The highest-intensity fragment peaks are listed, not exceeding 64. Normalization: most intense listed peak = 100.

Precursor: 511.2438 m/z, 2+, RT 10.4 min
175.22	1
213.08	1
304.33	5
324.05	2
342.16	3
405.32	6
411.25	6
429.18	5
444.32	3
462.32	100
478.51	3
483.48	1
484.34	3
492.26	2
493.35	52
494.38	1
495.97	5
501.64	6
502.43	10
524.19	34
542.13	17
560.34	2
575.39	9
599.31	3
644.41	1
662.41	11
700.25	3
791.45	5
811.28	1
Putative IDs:
* ETESIGTER 99%
Elemental formula: C40H68N12O19 | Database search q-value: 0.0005 | Measured neutral mass: 1020.473 Da
Matched peaks: 462.32 -> y4 | 662.41 -> y6 | 502.43 -> parent-H2O^2+ | 575.39 -> y5 | 405.32 -> y3 | 304.33 -> y2 | 429.18 -> b4-H2O | 791.45 -> y7 | 599.31 -> b6-H2O | 700.25 -> b7-H2O | 342.16 -> b3-H2O | 444.32 -> y4-H2O | 560.34 -> b5 | 175.22 -> y1 | 644.41 -> y6-H2O

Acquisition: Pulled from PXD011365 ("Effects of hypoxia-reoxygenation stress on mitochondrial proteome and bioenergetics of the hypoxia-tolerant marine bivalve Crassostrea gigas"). The analysed material came from Magallana gigas. Recorded for this sample: material: gill mitochondria. Digestion was done with trypsin. Ions fragmented via CID. Fragment masses are of low resolution, good to about 0.5 m/z.